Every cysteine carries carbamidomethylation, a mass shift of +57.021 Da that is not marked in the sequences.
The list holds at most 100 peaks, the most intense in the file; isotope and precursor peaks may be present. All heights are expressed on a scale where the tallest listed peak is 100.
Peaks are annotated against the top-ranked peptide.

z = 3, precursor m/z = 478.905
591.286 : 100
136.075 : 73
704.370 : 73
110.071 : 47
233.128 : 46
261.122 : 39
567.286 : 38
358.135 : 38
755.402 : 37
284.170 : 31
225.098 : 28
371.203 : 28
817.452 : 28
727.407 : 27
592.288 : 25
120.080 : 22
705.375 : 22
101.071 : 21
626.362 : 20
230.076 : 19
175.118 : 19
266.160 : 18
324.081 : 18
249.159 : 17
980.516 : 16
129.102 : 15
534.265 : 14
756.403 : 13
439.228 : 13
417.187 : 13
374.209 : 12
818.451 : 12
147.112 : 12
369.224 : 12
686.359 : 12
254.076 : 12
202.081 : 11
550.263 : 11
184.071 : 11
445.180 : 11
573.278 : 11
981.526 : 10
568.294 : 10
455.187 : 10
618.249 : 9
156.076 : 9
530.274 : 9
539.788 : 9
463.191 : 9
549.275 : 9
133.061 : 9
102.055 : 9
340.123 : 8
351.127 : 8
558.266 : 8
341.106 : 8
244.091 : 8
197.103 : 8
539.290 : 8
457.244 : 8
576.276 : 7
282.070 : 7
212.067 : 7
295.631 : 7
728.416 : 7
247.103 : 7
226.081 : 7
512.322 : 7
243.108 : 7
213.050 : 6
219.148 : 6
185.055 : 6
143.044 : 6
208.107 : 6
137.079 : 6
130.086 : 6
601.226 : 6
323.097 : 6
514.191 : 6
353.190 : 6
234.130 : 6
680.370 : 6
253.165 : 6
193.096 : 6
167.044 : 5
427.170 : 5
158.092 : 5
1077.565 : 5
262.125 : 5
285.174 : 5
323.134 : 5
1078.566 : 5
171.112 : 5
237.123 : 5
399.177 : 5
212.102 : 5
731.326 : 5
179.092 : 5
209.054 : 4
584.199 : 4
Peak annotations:
147.112: y1 +K
284.170: y2 +H
371.203: y3 +S
534.265: y4 +Y
591.286: y5 +G
704.370: y6 +L
817.452: y7 +I
980.516: y8 +Y
1077.565: y9 +P
539.290: y9++
230.076: b2 +ND
358.135: b3 +Q
455.187: b4 +P
618.249: b5 +Y
731.326: b6 +I
129.102: y1-H2O
130.086: y1-NH3
266.160: y2-H2O
353.190: y3-H2O
573.278: y5-H2O
686.359: y6-H2O
212.067: b2-H2O
213.050: b2-NH3
340.123: b3-H2O
341.106: b3-NH3
601.226: b5-NH3
202.081: a2
171.112: int(LG)
197.103: int(SH-CO)
225.098: int(SH)
233.128: int(PY-CO)
244.091: int(DQ)
261.122: int(PY)
374.209: int(PYI)
445.180: int(GYSH)
101.071: imm. Q
110.071: imm. H
136.075: imm. Y
137.079: imm. Y 13C
234.130: int(PY-CO) 13C
262.125: int(PY) 13C
285.174: y2 13C
539.788: y9++ 13C
592.288: y5 13C
705.375: y6 13C
818.451: y7 13C
981.526: y8 13C
1078.566: y9 13C
Best hit: NDQPYILGYSHK (firm)
Modified residues: none
Formula: C65H95N17O20
Intensity explained: 63%
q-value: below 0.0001

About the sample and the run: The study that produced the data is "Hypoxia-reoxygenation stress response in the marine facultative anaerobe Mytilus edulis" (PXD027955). The sample under study is from Mytilus edulis. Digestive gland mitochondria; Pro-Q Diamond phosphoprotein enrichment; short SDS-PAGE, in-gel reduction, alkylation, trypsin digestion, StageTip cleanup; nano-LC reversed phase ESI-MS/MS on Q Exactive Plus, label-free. Sample details: material: digestive gland mitochondria; extract: phosphoprotein enrichment; treatment: normoxic control. Protein digestion was performed with trypsin.